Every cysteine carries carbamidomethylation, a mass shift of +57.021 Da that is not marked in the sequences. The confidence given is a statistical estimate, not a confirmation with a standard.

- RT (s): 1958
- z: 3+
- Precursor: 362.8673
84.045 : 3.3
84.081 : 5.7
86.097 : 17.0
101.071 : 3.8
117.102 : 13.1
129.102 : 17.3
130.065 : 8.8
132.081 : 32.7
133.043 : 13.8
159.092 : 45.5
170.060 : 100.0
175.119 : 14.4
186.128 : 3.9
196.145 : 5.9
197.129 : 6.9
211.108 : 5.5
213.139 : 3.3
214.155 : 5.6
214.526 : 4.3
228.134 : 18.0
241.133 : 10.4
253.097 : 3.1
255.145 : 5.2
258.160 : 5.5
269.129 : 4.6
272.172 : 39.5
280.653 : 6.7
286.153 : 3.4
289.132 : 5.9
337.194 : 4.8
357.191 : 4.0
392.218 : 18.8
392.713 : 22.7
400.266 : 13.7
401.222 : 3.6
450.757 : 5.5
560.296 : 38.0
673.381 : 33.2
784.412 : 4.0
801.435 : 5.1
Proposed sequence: WVQICKPR
Confidence: almost certain, 99%
Other possibilities: -
Modifications: only the fixed ones
Formula: C49H79N15O11S
Calculated mass: 1085.5804 Da
Share of listed intensity explained: 57%
Backbone bonds with an ion: 7 of 7
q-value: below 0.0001
Protein: phosphoenolpyruvate carboxykinase (GTP) (DPMN_174514, A0A9D4E6I1)
Protein positions: 52-59
Species: Dreissena polymorpha
Fragment annotation: [(84.045, "imm Q-NH3"), (84.081, "imm K-NH3"), (86.097, "imm L/I"), (101.071, "imm Q"), (133.043, "imm C(cam)"), (159.092, "imm W"), (175.119, "y1"), (228.134, "int. VQ"), (255.145, "y2-NH3"), (258.160, "a2"), (272.172, "y2"), (280.653, "y4²⁺"), (286.153, "b2"), (289.132, "int. CK"), (337.194, "y5²⁺"), (357.191, "precursor-NH3³⁺"), (392.713, "y6-NH3²⁺"), (400.266, "y3"), (401.222, "y6²⁺"), (450.757, "y7²⁺"), (560.296, "y4"), (673.381, "y5"), (784.412, "y6-NH3"), (801.435, "y6")]

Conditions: Sample origin: Dreissena polymorpha. Enzyme: trypsin. Acquisition was done on Q Exactive.